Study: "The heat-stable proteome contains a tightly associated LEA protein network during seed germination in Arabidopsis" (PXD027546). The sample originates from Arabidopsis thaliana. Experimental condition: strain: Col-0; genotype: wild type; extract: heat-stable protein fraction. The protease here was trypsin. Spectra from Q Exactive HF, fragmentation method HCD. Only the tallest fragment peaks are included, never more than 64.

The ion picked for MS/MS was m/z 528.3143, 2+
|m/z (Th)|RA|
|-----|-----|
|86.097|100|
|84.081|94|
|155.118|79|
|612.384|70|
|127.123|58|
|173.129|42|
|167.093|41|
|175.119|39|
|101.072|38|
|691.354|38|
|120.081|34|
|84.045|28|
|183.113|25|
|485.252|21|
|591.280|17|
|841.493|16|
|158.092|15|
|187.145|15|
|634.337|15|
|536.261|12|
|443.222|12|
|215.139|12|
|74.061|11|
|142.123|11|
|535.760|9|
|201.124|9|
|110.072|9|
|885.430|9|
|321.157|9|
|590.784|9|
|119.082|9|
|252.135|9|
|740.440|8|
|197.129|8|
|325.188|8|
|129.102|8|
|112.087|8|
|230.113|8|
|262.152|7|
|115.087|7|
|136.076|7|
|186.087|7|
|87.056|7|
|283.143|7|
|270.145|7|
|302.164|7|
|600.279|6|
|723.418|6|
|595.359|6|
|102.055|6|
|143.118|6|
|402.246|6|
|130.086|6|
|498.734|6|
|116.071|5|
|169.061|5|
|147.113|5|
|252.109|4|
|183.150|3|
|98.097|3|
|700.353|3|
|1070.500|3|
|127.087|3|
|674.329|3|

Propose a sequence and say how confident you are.
ITTQPINIR (confident, 99%)

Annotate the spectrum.
T immonium = 74.061 | Q-NH3 immonium = 84.045 | L/I immonium = 86.097 | N immonium = 87.056 | Q immonium = 101.072 | R-NH3 immonium = 112.087 | y1-NH3+ = 158.092 | y1+ = 175.119 | a2+ = 187.145 | b2-H2O+ = 197.129 | b2+ = 215.139 | int. PIN = 325.188 | y3+ = 402.246 | y5-NH3+ = 595.359 | y5+ = 612.384 | y6-NH3+ = 723.418 | y6+ = 740.440 | y7+ = 841.493

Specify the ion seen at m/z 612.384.
m/z 612.384 is y5+: the last 5 residues (PINIR), charge 1+.

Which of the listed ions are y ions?
y1, y3, y5, y6 and y7.

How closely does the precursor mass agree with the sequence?
Expected m/z 528.3140; deviation +0.5 ppm.